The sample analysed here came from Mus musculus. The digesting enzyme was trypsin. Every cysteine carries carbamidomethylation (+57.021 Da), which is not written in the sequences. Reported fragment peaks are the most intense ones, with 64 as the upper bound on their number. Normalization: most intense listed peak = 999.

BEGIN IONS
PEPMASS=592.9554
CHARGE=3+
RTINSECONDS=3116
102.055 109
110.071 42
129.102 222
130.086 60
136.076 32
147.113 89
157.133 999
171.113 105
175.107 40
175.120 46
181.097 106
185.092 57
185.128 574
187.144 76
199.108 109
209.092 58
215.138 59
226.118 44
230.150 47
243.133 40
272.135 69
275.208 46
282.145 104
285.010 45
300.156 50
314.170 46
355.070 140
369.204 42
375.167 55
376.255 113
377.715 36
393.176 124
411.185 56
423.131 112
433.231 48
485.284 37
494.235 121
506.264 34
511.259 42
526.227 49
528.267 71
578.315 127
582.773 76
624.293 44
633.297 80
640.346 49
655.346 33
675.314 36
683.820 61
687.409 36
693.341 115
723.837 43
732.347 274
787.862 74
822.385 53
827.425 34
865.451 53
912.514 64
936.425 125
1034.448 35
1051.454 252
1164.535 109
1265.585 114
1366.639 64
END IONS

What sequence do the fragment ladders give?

Precursor record: m/z 592.9554 | charge 3+ | neutral mass 1775.844 Da.

y series read C-terminus first; origin at water plus a proton (19.018):
y1 147.113: +128.095 = K
y2 275.208: +128.095 = K
y3 376.255: +101.047 = T
y5 578.315: +202.060 = a mass that would fit A + M, or D + S
y6 693.341: +115.026 = D
y7 822.385: +129.044 = E
y8 936.425: +114.040 = N
y9 1051.454: +115.029 = D
y10 1164.535: +113.081 = L/I
y11 1265.585: +101.050 = T
y12 1366.639: +101.054 = T
How far from the last y ion to MH+? 410.21 = an unread stretch

b ions in order from the N-terminus, measured from a proton (1.007):
b2 185.128: +184.121 = a mass that would fit A + L/I
b3 314.170: +129.042 = E

Joining the ladders at b 314.170 and y 1366.639: 97.05 = P

Combined: [gap 184.121]EPTTLDNED[gap 202.060]TKK. These steps give only the mass of each gap. Leu and Ile weigh the same, so both are written L.

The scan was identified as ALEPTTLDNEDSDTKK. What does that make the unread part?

AL accounts for the 184.121 gap (calc. 184.121).
SD accounts for the 202.060 gap (calc. 202.059).
The peptide's calculated mass is 1775.843 Da.

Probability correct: 99%
Interpreted peaks:
| m/z | ion |
|---|---|
| 102.06 | E immonium |
| 129.10 | y1-H2O+ |
| 130.09 | y1-NH3+ |
| 147.11 | y1+ |
| 157.13 | a2+ |
| 171.11 | internal-PT-CO |
| 181.10 | internal-PT-H2O |
| 185.13 | b2+ |
| 187.14 | internal-TL-CO |
| 199.11 | internal-PT |
| 215.14 | internal-TL |
| 230.15 | internal-TK |
| 243.13 | internal-LE |
| 275.21 | y2+ |
| 282.15 | internal-PTT-H2O |
| 300.16 | internal-PTT |
| 314.17 | b3+ |
| 376.26 | y3+ |
| 526.23 | y9++ |
| 528.27 | internal-PTTLD |
| 578.32 | y5+ |
| 582.77 | y10++ |
| 624.29 | y11-H2O++ |
| 633.30 | y11++ |
| 683.82 | y12++ |
| 693.34 | y6+ |
| 723.84 | y13-NH3++ |
| 732.35 | y13++ |
| 787.86 | y14-H2O++ |
| 822.39 | y7+ |
| 936.43 | y8+ |
| 1051.45 | y9+ |
| 1164.54 | y10+ |
| 1265.59 | y11+ |
| 1366.64 | y12+ |